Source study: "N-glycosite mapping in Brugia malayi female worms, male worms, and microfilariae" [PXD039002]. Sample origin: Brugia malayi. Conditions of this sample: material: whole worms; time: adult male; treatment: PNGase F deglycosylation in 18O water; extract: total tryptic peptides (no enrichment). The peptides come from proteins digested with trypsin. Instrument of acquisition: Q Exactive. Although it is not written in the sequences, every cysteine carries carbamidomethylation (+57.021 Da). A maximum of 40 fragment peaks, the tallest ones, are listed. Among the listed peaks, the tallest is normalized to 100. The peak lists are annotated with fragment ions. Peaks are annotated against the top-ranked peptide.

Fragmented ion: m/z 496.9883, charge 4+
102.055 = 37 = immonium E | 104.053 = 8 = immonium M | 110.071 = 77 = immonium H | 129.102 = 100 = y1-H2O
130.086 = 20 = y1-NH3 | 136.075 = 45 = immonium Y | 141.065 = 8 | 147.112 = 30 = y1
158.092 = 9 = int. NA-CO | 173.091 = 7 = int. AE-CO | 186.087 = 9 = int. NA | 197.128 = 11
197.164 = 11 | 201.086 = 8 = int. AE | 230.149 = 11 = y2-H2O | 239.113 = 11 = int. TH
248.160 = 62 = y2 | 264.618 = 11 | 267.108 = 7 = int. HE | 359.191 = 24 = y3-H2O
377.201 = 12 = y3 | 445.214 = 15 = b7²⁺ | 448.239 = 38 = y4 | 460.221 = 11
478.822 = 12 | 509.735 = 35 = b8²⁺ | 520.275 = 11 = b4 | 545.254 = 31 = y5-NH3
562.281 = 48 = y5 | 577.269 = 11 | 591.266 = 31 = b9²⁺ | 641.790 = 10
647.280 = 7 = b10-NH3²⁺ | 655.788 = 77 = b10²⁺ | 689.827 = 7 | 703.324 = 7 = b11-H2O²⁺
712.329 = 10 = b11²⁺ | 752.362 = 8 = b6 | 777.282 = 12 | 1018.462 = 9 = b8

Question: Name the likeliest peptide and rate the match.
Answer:
- KLYDMTHEYEINAETK [high]